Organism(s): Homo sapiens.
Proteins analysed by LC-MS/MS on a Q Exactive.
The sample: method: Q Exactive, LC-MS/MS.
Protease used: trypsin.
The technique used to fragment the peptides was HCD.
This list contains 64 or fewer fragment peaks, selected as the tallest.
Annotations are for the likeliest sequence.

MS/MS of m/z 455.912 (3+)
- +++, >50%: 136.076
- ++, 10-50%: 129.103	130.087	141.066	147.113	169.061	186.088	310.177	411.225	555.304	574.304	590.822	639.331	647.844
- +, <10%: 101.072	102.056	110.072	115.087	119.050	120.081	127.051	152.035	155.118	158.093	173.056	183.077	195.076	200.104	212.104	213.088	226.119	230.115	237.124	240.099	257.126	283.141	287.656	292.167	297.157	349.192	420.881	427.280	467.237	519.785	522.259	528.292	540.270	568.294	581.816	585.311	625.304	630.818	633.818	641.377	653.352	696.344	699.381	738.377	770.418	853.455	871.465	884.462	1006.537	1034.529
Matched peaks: 147.11 is y(1); 310.18 is y(2); 411.23 is y(3); 540.27 is y(4); 653.35 is y(5); 519.79 is y(8)++; 555.30 is y(9)++; 590.82 is y(10)++; 647.84 is y(11)++; 186.09 is b(2); 257.13 is b(3); 585.31 is b(6); 129.10 is y(1)-H2O; 130.09 is y(1)-NH3; 292.17 is y(2)-H2O; 522.26 is y(4)-H2O; 581.82 is y(10)-H2O++; 639.33 is y(11)-NH3++; 169.06 is b(2)-NH3; 240.10 is b(3)-NH3; 467.24 is b(5)-NH3; 696.34 is b(7)-NH3; 158.09 is a(2); 212.10 is internal TQ-H2O; 230.12 is internal TQ; 101.07 is Q immonium; 102.06 is E immonium; 136.08 is Y immonium
Sequence: ANAARTQLETYK 99%
Modified residues: none
Monoisotopic mass: 1364.7048 Da
Matched intensity: 70%
Protein match: Protein Hook homolog 1 (HOOK1, Q9UJC3)
Location: 364-375
Precursor neutral mass: 1364.714 Da